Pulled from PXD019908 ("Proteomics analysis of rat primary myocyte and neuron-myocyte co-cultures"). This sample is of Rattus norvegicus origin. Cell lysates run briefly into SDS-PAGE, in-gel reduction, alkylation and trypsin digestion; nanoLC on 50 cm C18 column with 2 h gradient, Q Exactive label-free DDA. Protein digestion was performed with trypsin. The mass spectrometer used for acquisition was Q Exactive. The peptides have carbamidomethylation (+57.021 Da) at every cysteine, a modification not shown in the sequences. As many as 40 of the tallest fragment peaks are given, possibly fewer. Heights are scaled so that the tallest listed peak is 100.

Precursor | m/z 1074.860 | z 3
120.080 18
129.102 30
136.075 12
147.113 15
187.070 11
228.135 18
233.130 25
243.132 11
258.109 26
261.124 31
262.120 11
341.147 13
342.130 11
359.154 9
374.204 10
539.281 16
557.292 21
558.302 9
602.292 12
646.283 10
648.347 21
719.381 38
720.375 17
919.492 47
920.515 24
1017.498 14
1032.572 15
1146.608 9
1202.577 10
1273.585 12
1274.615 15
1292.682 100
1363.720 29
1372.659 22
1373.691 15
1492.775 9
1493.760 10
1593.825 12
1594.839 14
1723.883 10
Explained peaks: 147.11 -> y1 +K | 648.35 -> y5 | 719.38 -> y6 +A | 919.49 -> y8 +SI | 1032.57 -> y9 +I | 1292.68 -> y11 +PY | 1363.72 -> y12 +A | 1492.78 -> y13 +E | 1593.83 -> y14 +T | 187.07 -> b2 +EG | 557.29 -> b5 +IKE | 1017.50 -> b9 | 1202.58 -> b11 +NA | 1273.59 -> b12 +A | 1372.66 -> b13 +V | 129.10 -> y1-H2O | 539.28 -> b5-H2O | 228.14 -> internal VQ | 233.13 -> internal PY-CO | 258.11 -> internal QE | 261.12 -> internal PY | 262.12 -> internal FN | 341.15 -> internal QET-H2O | 359.15 -> internal QET | 374.20 -> internal PYI | 646.28 -> internal PESFNA | 120.08 -> immonium F | 136.08 -> immonium Y | 1594.84 -> y14 isotope
Candidate sequences:
1. EGIKEPESFNAAVQETEAPYISIACDLIK, probability 99%
PTMs: only the fixed ones
Monoisotopic mass: 3221.5802 Da
Backbone bonds with an ion: 15 of 28
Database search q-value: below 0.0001
Protein: Reticulon-4 (Rtn4, Q9JK11)
Protein positions: 652-680
Organism: Rattus norvegicus
Measured neutral mass: 3221.558 Da
Residues whose order the peaks leave open: E1-G2, I3-E5, P6-F9, N10-A11, Q14-E15, P19-Y20, S22-I23, C25-I28